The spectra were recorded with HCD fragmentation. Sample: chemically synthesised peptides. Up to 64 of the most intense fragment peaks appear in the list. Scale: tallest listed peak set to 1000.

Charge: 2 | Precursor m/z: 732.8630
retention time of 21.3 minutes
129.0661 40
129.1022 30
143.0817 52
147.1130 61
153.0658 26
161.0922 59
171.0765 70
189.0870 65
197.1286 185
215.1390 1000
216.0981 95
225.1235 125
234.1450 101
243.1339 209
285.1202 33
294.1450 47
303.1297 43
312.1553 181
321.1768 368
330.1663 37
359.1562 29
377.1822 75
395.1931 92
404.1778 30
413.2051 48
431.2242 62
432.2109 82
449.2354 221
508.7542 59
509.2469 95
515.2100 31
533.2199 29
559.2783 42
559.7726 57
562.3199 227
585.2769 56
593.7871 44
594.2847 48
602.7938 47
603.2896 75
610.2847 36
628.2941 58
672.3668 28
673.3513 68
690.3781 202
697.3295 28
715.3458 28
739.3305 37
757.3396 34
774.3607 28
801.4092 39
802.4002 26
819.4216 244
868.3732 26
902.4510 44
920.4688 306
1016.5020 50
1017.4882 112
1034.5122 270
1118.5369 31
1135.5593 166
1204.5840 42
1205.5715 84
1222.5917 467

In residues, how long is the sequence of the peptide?
13 amino acid residues.

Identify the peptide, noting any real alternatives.
EISTNTEQLQSSK
Match probability: 99%
Other possibilities: none close

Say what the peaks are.
215.1390 → a2
1222.5917 → y11
321.1768 → y3
920.4688 → y8
1034.5122 → y9
819.4216 → y7
562.3199 → y5
449.2354 → y4
243.1339 → b2
690.3781 → y6
312.1553 → b3-H2O
1135.5593 → y10
225.1235 → b2-H2O
1017.4882 → y9-NH3
234.1450 → y2
509.2469 → y9-NH3++
216.0981 → int TN
1205.5715 → y11-NH3
432.2109 → y4-NH3
603.2896 → y11-NH3++
171.0765 → int ST-H2O
673.3513 → y6-NH3
189.0870 → int ST
431.2242 → y4-H2O
147.1130 → y1
161.0922 → int ST-CO
508.7542 → y9-H2O++
628.2941 → b6-H2O
559.7726 → y10-NH3++
413.2051 → b4-H2O
602.7938 → y11-H2O++
902.4510 → y8-H2O
303.1297 → int STN
559.2783 → y10-H2O++
1204.5840 → y11-H2O
801.4092 → y7-H2O
330.1663 → b3
757.3396 → b7-H2O
285.1202 → int STN-H2O
1118.5369 → y10-NH3
129.1022 → y1-H2O
404.1778 → int STNT
359.1562 → int TEQ
672.3668 → y6-H2O
802.4002 → y7-NH3